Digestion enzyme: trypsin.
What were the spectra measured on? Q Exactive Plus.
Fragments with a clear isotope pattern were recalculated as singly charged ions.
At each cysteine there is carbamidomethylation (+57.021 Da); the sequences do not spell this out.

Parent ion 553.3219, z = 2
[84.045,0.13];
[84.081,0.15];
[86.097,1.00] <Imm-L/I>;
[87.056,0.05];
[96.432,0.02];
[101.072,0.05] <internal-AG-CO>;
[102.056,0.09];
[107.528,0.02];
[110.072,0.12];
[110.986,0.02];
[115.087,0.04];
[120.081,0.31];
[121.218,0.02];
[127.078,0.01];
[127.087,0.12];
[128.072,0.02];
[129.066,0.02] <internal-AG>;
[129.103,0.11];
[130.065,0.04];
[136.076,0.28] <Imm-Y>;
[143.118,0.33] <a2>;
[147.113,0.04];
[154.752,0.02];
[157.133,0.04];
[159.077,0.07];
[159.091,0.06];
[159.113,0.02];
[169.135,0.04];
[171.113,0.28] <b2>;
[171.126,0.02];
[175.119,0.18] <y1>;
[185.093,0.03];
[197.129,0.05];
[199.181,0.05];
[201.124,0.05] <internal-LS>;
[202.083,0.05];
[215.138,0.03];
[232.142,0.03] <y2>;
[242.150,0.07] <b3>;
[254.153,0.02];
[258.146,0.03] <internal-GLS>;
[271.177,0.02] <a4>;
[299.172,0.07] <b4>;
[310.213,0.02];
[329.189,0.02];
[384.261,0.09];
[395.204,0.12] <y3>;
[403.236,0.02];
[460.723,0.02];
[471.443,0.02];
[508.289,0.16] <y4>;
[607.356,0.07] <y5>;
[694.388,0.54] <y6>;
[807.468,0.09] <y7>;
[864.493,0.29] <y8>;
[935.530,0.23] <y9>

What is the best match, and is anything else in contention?
GLAGLSVLYGR
P(correct): 0.99

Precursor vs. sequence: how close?
Calculated m/z: 553.3218; error: +0.1 ppm.